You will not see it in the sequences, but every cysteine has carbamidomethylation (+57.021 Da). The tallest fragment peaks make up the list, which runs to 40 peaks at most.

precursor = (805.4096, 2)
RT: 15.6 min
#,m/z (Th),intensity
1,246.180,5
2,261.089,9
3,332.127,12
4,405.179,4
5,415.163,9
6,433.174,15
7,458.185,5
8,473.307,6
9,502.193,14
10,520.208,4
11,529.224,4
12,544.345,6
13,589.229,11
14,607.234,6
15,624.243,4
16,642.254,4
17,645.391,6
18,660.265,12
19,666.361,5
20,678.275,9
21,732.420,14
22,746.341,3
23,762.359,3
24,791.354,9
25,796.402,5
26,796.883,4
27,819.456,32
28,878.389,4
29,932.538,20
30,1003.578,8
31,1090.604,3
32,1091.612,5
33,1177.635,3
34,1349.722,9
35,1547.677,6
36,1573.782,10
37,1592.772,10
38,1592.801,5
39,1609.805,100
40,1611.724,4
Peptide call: MEATSSALSSTANLVK
Estimated probability: 99%
Modifications: none; Error: +1.1 ppm; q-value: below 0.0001; Protein: Vacuolar amino acid transporter 7 (AVT7, P40501); Position in protein: 1-16; Organism: Saccharomyces cerevisiae; Neutral mass: 1608.805 Da; Residues the ladder does not order: M1-E2, N13-L14, V15-K16
Fragment annotation: y_2 = 246.18, b_2 = 261.09, b_3 = 332.13, a_4 = 405.18, b_4-H2O = 415.16, b_4 = 433.17, y_4 = 473.31, b_5-H2O = 502.19, b_5 = 520.21, y_5 = 544.35, b_6-H2O = 589.23, b_6 = 607.23, y_6 = 645.39, b_7-H2O = 660.27, y_14-H2O(2+) = 666.36, b_7 = 678.28, y_7 = 732.42, b_8 = 791.35, parent-H2O(2+) = 796.40, parent-NH3(2+) = 796.88, y_8 = 819.46, b_9 = 878.39, y_9 = 932.54, y_10 = 1003.58, y_11 = 1090.60, y_11 iso1 = 1091.61, y_12 = 1177.64, y_14 = 1349.72, parent = 1609.81

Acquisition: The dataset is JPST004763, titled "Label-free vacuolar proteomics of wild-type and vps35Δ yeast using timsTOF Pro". Organism of origin: Saccharomyces cerevisiae. Proteins were subjected to digestion with trypsin. These spectra were measured on timsTOF Pro.